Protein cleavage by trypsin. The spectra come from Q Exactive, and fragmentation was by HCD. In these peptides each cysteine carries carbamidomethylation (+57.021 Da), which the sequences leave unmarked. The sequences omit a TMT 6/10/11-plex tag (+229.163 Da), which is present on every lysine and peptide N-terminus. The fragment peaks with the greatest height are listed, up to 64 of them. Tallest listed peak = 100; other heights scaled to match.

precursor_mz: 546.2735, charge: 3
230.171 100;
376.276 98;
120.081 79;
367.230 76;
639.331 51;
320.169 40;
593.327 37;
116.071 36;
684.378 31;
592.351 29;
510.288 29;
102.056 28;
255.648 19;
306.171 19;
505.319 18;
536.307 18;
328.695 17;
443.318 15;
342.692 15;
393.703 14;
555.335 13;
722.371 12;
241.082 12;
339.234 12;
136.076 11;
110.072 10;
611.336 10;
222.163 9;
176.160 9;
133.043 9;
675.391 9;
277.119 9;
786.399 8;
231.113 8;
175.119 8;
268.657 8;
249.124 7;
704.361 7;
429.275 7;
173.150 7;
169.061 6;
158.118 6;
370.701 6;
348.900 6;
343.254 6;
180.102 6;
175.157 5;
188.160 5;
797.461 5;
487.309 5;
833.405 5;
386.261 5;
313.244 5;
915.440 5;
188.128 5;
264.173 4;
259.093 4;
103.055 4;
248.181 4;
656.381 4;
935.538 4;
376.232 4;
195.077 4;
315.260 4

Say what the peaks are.
376.276 y1 +K, 536.307 y2 +C, 268.657 y2^2, 593.327 y3 +G, 722.371 y4 +E, 367.230 b1 +H, 510.288 b2 +E[+14.0157], 255.648 b2^2, 639.331 b3 +E, 320.169 b3^2, 786.399 b4 +F, 393.703 b4^2, 915.440 b5 +E, 704.361 y4-18, 833.405 y5-18, 339.234 a1, 611.336 a3, 241.082 internal EE-18, 249.124 internal EF-28, 259.093 internal EE, 277.119 internal EF, 102.056 immonium E, 110.072 immonium H, 120.081 immonium F, 133.043 immonium C(cam), 230.171 cleaved tag

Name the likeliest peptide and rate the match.
HE[+14.0157]EFEEGCK, 90%

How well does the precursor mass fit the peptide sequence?
By calculation the m/z is 546.2729, which means an error of +1.1 ppm.